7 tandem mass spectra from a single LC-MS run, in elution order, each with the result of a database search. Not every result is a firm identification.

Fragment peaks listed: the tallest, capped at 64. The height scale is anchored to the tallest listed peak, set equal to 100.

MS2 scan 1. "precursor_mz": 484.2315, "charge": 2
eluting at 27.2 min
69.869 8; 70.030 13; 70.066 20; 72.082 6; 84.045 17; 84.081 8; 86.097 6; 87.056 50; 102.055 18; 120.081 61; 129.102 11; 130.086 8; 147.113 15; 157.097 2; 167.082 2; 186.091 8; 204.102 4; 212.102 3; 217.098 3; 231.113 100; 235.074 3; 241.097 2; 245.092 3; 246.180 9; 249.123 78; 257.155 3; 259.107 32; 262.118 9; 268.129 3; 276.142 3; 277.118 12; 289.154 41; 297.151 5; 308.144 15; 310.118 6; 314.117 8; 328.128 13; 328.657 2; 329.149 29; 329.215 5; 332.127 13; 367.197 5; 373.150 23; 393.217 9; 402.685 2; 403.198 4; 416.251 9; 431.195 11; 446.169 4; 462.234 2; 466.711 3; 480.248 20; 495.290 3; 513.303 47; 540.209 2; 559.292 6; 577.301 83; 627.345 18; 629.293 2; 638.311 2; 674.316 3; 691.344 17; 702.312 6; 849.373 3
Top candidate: EFNPSM(ox)VK (99%)
PTMs: oxidation on M6
Theoretical neutral mass: 966.4481 Da
Precursor neutral mass: 966.448 Da
Explained peaks: 70.066 -> Imm-P, 72.082 -> Imm-V, 84.045 -> Imm-E-H2O, 84.081 -> Imm-K-NH3, 87.056 -> Imm-N, 102.055 -> a1, 120.081 -> Imm-F, 129.102 -> y1-H2O, 130.086 -> y1-NH3, 147.113 -> y1, 212.102 -> int NP, 235.074 -> int SM(ox), 246.180 -> y2, 249.123 -> a2, 257.155 -> y5-CH4SO²⁺, 259.107 -> b2-H2O, 262.118 -> int FN, 277.118 -> b2, 289.154 -> y5²⁺, 314.117 -> int PSM(ox)-H2O, 332.127 -> int PSM(ox), 373.150 -> b3-H2O, 393.217 -> y3, 416.251 -> y4-CH4SO, 431.195 -> int PSM(ox)V, 446.169 -> int NPSM(ox), 462.234 -> y4-H2O, 480.248 -> y4, 513.303 -> y5-CH4SO, 559.292 -> y5-H2O, 577.301 -> y5, 627.345 -> y6-CH4SO, 674.316 -> y6-NH3, 691.344 -> y6

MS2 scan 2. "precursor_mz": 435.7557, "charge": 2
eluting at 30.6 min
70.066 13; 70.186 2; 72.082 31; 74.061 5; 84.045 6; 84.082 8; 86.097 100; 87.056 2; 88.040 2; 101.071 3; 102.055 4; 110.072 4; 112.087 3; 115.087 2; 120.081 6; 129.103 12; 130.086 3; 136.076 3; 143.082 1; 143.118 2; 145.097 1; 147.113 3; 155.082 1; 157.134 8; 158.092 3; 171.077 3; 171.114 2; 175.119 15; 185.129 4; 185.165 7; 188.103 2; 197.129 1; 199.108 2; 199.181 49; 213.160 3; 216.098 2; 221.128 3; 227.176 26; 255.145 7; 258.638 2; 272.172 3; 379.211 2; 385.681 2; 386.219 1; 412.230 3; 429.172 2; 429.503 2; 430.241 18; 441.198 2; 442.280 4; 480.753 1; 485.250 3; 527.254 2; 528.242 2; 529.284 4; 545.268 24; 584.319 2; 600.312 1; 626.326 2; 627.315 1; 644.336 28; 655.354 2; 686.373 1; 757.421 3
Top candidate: LATPELAR (75%); else none of these (25%)
Precursor neutral mass: 869.497 Da
Explained peaks: 70.066 -> Imm-P, 74.061 -> Imm-T, 84.045 -> Imm-E-H2O, 86.097 -> Imm-L/I, 102.055 -> Imm-E, 112.087 -> Imm-R-NH3, 157.134 -> a2, 158.092 -> y1-NH3, 175.119 -> y1, 185.129 -> b2, 379.211 -> y7²⁺, 686.373 -> y6, 757.421 -> y7

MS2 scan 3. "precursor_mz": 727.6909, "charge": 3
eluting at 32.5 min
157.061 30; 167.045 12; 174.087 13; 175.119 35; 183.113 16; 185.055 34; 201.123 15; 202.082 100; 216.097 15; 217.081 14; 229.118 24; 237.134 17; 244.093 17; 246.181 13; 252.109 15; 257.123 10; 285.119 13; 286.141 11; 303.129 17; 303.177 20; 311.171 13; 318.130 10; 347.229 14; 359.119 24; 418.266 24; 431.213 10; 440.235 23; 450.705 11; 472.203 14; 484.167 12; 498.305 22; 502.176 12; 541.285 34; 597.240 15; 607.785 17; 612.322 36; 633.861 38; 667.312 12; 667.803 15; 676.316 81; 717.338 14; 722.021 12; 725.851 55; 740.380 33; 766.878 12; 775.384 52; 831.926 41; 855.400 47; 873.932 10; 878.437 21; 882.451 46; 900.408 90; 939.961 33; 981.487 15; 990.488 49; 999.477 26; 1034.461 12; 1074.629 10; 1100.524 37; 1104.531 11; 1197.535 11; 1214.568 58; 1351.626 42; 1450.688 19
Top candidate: SNTDTLVVHNTVC(cam)QATHQR (90%)
PTMs: carbamidomethylation on C13
Theoretical neutral mass: 2180.0393 Da
Precursor neutral mass: 2180.051 Da
Explained peaks: 174.087 -> a2, 175.119 -> y1, 183.113 -> int TV-H2O, 185.055 -> b2-NH3, 201.123 -> int TV, 202.082 -> b2, 216.097 -> int NT, 217.081 -> int TD, 237.134 -> int VH, 252.109 -> int HN, 285.119 -> b3-H2O, 303.129 -> b3, 303.177 -> y2, 318.130 -> int TDT, 431.213 -> int TDTL, 440.235 -> y3, 450.705 -> y7²⁺, 502.176 -> b5-NH3, 541.285 -> y4, 607.785 -> y10²⁺, 612.322 -> y5, 667.312 -> y11-H2O²⁺, 667.803 -> y11-NH3²⁺, 676.316 -> y11²⁺, 717.338 -> y12-NH3²⁺, 725.851 -> y12²⁺, 740.380 -> y6, 766.878 -> y13-NH3²⁺, 775.384 -> y13²⁺, 831.926 -> y14²⁺, 873.932 -> y15-NH3²⁺, 882.451 -> y15²⁺, 900.408 -> y7, 939.961 -> y16²⁺, 990.488 -> y17²⁺, 999.477 -> y8, 1100.524 -> y9, 1197.535 -> y10-NH3, 1214.568 -> y10, 1351.626 -> y11, 1450.688 -> y12
Likely interfering peptide: LDGADPEGANHSVDQC(cam)VATVK (3+, m/z 728.34): 229.118 -> b2, 246.181 -> y2, 286.141 -> b3, 347.229 -> y3, 418.266 -> y4, 472.203 -> b5

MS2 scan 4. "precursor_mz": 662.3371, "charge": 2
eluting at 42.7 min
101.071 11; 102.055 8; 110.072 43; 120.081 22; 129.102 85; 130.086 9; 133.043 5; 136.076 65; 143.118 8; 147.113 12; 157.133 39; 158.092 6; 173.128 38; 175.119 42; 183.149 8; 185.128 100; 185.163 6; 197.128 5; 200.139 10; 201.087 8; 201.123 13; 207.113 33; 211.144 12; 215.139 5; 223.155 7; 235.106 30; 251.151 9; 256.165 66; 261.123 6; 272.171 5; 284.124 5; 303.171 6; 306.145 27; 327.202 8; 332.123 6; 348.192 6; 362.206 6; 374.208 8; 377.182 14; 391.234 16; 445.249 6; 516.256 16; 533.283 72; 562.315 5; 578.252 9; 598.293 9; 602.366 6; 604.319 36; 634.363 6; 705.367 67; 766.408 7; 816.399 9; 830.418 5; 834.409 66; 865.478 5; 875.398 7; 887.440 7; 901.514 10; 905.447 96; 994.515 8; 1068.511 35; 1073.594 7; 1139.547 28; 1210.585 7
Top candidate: LAAYAETAPFNR (99%)
PTMs: none
Theoretical neutral mass: 1322.6619 Da
Precursor neutral mass: 1322.660 Da
Explained peaks: 102.055 -> Imm-E, 120.081 -> Imm-F, 136.076 -> Imm-Y, 157.133 -> a2, 158.092 -> y1-NH3, 175.119 -> y1, 185.128 -> b2, 201.087 -> int AE, 207.113 -> int AY-CO, 235.106 -> int AY, 256.165 -> b3, 306.145 -> int AAY, 377.182 -> int AAYA, 516.256 -> y4-NH3, 533.283 -> y4, 604.319 -> y5, 705.367 -> y6, 816.399 -> y7-H2O, 834.409 -> y7, 887.440 -> y8-H2O, 905.447 -> y8, 1068.511 -> y9, 1139.547 -> y10, 1210.585 -> y11

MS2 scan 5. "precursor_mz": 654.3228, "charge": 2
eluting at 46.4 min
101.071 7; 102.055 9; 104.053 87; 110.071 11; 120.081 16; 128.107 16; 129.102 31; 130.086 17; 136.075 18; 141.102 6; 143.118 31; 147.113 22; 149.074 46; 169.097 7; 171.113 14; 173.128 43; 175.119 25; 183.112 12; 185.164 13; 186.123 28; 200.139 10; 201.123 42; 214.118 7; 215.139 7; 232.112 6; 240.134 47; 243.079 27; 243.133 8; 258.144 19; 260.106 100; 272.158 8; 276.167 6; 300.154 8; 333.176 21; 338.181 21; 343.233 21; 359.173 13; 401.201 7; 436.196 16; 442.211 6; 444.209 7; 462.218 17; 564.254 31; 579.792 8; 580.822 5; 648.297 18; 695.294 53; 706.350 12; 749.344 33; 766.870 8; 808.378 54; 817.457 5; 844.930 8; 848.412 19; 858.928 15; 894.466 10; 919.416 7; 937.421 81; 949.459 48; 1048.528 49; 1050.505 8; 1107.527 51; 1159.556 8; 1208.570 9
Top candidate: VTGIELMQC(cam)TR (99%)
PTMs: carbamidomethylation on C9
Theoretical neutral mass: 1306.6373 Da
Precursor neutral mass: 1306.631 Da
Explained peaks: 101.071 -> Imm-Q, 102.055 -> Imm-E, 104.053 -> Imm-M, 143.118 -> int GI-CO, 171.113 -> int GI, 173.128 -> a2, 175.119 -> y1, 183.112 -> b2-H2O, 201.123 -> b2, 215.139 -> int IE-CO, 240.134 -> b3-H2O, 243.133 -> int IE, 258.144 -> b3, 272.158 -> int TGI, 276.167 -> y2, 300.154 -> int GIE, 401.201 -> int TGIE, 436.196 -> y3, 564.254 -> y4, 695.294 -> y5, 808.378 -> y6, 919.416 -> y7-H2O, 937.421 -> y7, 1050.505 -> y8, 1107.527 -> y9, 1208.570 -> y10
Likely interfering peptide: MQVTVTWEGEK (2+, m/z 654.32): 147.113 -> y1, 260.106 -> b2, 333.176 -> y3, 359.173 -> b3, 462.218 -> y4, 648.297 -> y5, 749.344 -> y6, 848.412 -> y7, 949.459 -> y8, 1048.528 -> y9

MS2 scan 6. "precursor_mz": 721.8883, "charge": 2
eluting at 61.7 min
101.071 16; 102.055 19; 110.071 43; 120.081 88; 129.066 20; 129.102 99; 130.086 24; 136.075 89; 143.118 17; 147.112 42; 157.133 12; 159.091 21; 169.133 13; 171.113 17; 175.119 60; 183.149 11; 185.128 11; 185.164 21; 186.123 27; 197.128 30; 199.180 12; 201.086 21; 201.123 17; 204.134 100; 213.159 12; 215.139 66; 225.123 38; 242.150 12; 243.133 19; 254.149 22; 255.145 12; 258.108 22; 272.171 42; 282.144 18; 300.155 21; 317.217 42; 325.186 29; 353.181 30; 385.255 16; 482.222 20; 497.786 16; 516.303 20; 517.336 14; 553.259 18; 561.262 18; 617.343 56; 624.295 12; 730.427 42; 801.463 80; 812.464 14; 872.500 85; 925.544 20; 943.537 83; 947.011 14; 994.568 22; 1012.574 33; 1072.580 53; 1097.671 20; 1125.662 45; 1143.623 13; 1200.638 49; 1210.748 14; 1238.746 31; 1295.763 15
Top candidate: ELGAEAAAITMLPR (99%)
PTMs: none
Theoretical neutral mass: 1441.7599 Da
Precursor neutral mass: 1441.762 Da
Explained peaks: 101.071 -> int GA-CO, 102.055 -> a1, 129.066 -> int GA, 143.118 -> int LG-CO, 157.133 -> int AI-CO, 171.113 -> int LG, 175.119 -> y1, 185.128 -> int AI, 201.086 -> int AE, 215.139 -> a2, 225.123 -> b2-H2O, 242.150 -> int LGA, 243.133 -> b2, 255.145 -> y2-NH3, 258.108 -> int GAE, 272.171 -> y2, 282.144 -> b3-H2O, 300.155 -> b3, 353.181 -> b4-H2O, 385.255 -> y3, 482.222 -> b5-H2O, 553.259 -> b6-H2O, 617.343 -> y5, 624.295 -> b7-H2O, 730.427 -> y6, 801.463 -> y7, 872.500 -> y8, 943.537 -> y9, 1072.580 -> y10, 1143.623 -> y11, 1200.638 -> y12

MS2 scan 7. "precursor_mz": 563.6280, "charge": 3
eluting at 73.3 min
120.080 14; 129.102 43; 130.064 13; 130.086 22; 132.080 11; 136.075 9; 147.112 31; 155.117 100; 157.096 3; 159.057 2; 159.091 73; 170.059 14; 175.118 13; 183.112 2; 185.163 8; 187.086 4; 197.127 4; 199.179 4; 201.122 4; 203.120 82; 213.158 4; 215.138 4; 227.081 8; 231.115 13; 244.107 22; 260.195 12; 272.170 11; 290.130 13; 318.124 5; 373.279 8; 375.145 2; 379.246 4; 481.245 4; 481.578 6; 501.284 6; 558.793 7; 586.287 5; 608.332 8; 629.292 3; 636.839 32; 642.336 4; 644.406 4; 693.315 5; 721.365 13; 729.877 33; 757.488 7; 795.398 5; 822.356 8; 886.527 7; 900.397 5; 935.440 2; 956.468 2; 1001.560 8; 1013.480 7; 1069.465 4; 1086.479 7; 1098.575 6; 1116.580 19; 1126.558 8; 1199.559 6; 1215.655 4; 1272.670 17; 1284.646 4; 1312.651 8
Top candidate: VMWGVDDEIRDLLK (99%)
PTMs: none
Theoretical neutral mass: 1687.8603 Da
Precursor neutral mass: 1687.862 Da
Explained peaks: 129.102 -> y1-H2O, 130.086 -> y1-NH3, 147.112 -> y1, 157.096 -> int GV, 159.091 -> Imm-W, 203.120 -> a2, 231.115 -> b2, 244.107 -> int WG, 260.195 -> y2, 290.130 -> int MW-CO, 318.124 -> int MW, 373.279 -> y3, 375.145 -> int MWG, 379.246 -> y6²⁺, 501.284 -> y8²⁺, 558.793 -> y9²⁺, 608.332 -> y10²⁺, 636.839 -> y11²⁺, 644.406 -> y5, 721.365 -> y12-NH3²⁺, 729.877 -> y12²⁺, 757.488 -> y6, 795.398 -> y13²⁺, 886.527 -> y7, 1001.560 -> y8, 1098.575 -> y9-H2O, 1116.580 -> y9, 1215.655 -> y10, 1272.670 -> y11

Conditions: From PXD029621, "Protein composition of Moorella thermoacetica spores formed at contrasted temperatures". This one is from Moorella thermoacetica ATCC 39073. The study asks how sporulation temperature affects the structure and protein composition of Moorella thermoacetica spores. Spores were produced at the optimal (55 °C) or low-limit (45 °C) temperature, and total spore protein extracts were compared by label-free shotgun proteomics on three biological replicates per temperature. Spores lysed by bead beating, proteins given a short SDS-PAGE migration and in-gel trypsin digestion; nanoLC C18 75-min gradient on a Q Exactive Plus, data-dependent HCD, label-free spectral counting. Protein cleavage by trypsin. Instrument: Exactive Plus, HCD.